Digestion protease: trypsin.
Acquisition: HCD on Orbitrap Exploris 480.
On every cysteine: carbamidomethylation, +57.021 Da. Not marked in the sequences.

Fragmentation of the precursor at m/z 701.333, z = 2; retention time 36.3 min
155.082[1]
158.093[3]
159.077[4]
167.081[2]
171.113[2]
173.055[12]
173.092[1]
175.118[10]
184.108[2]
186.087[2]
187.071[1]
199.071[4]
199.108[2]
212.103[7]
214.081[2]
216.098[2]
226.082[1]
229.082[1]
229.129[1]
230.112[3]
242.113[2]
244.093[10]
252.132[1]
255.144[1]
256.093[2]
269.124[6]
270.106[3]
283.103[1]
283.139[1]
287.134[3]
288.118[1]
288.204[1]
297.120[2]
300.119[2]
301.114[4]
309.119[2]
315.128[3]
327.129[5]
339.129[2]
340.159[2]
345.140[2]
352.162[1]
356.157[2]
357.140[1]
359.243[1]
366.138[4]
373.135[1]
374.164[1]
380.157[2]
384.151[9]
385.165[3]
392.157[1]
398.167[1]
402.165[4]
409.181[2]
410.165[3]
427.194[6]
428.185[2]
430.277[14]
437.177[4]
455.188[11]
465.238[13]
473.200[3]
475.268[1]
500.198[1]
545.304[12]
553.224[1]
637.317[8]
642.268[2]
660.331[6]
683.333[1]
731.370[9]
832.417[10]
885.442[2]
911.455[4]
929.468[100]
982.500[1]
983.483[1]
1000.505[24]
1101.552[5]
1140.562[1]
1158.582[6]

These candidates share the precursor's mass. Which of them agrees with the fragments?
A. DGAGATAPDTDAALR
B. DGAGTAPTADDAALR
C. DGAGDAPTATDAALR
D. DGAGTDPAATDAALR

Answer: B (DGAGTAPTADDAALR). Count of matched b and y ions: 13 for A, 18 for B, 10 for C and 12 for D.

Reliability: near certain, 99%
Marked peaks: 155.08 is TA-H2O internal, 158.09 is y1-NH3, 159.08 is GT internal, 171.11 is PT-CO internal, 173.06 is b2, 173.09 is TA internal, 175.12 is y1, 186.09 is GAG internal, 187.07 is AD internal, 199.11 is PT internal, 212.10 is AGT-H2O internal, 216.10 is a3, 226.08 is b3-H2O, 230.11 is AGT internal, 244.09 is b3, 270.11 is TAD-H2O internal, 283.10 is b4-H2O, 287.13 is GAGT internal, 288.12 is TAD internal, 288.20 is y2, 301.11 is b4, 359.24 is y3, 373.14 is ADDA internal, 374.16 is a5, 384.15 is b5-H2O, 402.17 is b5, 430.28 is y4, 455.19 is b6-H2O, 465.24 is y9^2, 473.20 is b6, 500.20 is PTADD internal, 545.30 is y5, 660.33 is y6, 731.37 is y7, 832.42 is y8, 911.46 is y9-H2O, 929.47 is y9, 982.50 is y10-H2O, 983.48 is y10-NH3, 1000.51 is y10, 1101.55 is y11, 1140.56 is y12-H2O, 1158.58 is y12